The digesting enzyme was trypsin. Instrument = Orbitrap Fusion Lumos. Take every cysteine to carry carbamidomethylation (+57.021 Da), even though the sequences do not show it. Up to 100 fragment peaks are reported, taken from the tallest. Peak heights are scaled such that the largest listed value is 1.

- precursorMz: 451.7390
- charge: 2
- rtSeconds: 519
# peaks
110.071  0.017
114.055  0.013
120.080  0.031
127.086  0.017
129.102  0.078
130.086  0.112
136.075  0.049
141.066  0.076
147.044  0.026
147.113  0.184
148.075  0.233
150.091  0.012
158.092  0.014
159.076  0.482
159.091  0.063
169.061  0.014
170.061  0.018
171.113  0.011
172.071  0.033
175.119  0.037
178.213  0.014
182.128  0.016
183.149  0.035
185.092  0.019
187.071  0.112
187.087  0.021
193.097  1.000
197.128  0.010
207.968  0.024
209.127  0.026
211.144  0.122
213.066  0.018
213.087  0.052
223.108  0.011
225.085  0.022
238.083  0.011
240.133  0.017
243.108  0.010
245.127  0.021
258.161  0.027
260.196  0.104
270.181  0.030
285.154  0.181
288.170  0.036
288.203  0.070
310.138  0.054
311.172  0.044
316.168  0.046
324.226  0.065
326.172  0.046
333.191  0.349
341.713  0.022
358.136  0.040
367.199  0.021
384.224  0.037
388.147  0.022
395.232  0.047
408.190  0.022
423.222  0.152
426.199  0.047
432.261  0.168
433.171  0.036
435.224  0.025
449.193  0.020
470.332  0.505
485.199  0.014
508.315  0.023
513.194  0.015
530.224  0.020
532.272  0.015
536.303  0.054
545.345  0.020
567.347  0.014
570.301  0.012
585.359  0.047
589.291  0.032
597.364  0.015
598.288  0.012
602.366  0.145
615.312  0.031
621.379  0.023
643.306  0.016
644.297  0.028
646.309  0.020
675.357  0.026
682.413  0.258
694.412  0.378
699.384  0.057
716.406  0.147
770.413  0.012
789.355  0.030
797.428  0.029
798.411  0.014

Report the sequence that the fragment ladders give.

Precursor: m/z 451.7390; charge: 2+; neutral mass: 901.463 Da.

y series, read from the C-terminus, starting from water plus a proton (19.018):
y1 147.113: +128.095 = K
y2 333.191: +186.078 = W
y3 432.261: +99.070 = V
y4 545.345: +113.084 = L/I
y5 602.366: +57.021 = G
y6 716.406: +114.040 = N
How far from the last y ion to MH+? 186.06 = perhaps W, or A + D, or E + G (order unknown)

Here is the b series, read from the N-terminus and starting from a proton (1.007):
b? 187.071: +186.064 = perhaps W, or A + D, or E + G (order unknown)
b? 358.136: +171.065 = perhaps G + N (order unknown)

Combined: <186.064>NGLVWK. These steps give only the mass of each gap. I and L are not distinguished.

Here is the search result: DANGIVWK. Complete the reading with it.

- DA: calculated 186.064, observed 186.064
The whole peptide comes to 901.466 Da, against 901.463 measured.

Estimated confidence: firm, 99%
Assignments: [(147.113, "y1"), (333.191, "y2"), (432.261, "y3"), (545.345, "y4"), (602.366, "y5"), (716.406, "y6"), (187.071, "b2"), (358.136, "b4"), (129.102, "y1-H2O"), (130.086, "y1-NH3"), (316.168, "y2-NH3"), (699.384, "y6-NH3"), (770.413, "y7-NH3"), (169.061, "b2-H2O"), (159.076, "a2"), (243.108, "internal ANG"), (270.181, "internal GIV"), (285.154, "internal NGI"), (384.224, "internal NGIV"), (159.091, "imm W")]